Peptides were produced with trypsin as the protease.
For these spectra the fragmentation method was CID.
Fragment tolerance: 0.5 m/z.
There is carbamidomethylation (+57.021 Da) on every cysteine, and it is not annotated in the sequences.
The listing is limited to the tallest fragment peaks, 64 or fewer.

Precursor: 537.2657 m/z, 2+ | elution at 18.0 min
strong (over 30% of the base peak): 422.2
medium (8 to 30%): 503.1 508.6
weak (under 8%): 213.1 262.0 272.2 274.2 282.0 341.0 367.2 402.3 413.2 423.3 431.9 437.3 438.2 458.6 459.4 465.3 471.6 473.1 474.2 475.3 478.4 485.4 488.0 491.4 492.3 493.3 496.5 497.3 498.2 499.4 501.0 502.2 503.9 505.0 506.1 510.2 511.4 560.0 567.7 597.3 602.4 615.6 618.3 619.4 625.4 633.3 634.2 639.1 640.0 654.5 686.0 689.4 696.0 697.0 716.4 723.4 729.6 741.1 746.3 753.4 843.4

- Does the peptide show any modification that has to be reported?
  No modifications to list.

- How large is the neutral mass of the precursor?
  Mass (neutral) 1072.517 Da, computed as (m/z − 1.00728) × 2.

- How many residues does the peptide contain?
  It contains 10 residues.

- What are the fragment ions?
  503.1 y4
618.3 y5
746.3 y7
843.4 y8
422.2 y8^2+
367.2 b4-18
438.2 b5-18
503.9 y4 iso1
619.4 y5 iso1

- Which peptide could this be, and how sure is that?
  #1 ETPGADTQVR (99%)

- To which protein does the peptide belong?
  Voltage-dependent N-type calcium channel subunit alpha-1B (Cacna1b, O55017, Mus musculus), residues 894 to 903.